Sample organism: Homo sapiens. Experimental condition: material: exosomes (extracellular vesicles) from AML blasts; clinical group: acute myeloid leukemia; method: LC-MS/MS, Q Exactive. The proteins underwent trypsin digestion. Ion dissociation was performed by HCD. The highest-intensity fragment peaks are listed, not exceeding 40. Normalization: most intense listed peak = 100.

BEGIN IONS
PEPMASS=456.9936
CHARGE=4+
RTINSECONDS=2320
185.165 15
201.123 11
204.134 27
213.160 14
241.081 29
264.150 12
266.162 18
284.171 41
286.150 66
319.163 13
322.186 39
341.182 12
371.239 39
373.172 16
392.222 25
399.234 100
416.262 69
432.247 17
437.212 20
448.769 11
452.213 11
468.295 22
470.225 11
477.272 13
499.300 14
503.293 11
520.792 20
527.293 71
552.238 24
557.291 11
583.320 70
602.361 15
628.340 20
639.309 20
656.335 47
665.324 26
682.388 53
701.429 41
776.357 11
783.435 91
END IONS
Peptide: RELQEESGLTVDALHK, near certain
Modified residues: none; Chemical formula: C77H129N23O28; Calculated monoisotopic mass: 1823.9377 Da; Precursor error: +4.1 ppm; Explained intensity: 68%; Protein: Oxidized purine nucleoside triphosphate hydrolase (NUDT1, P36639); Protein positions: 51-66; Measured neutral mass: 1823.945 Da
Fragment assignments: 201.12 int(TV), 264.15 b4++, 266.16 y2-H2O+, 284.17 y2+, 286.15 b2+, 322.19 int(ALH), 371.24 a3+, 392.22 y7++, 399.23 b3+, 437.21 int(DALH), 468.30 y4+, 477.27 y9++, 499.30 a4+, 520.79 y10++, 527.29 b4+, 583.32 y5+, 628.34 a5+, 639.31 b5-NH3+, 656.34 b5+, 682.39 y6+, 783.44 y7+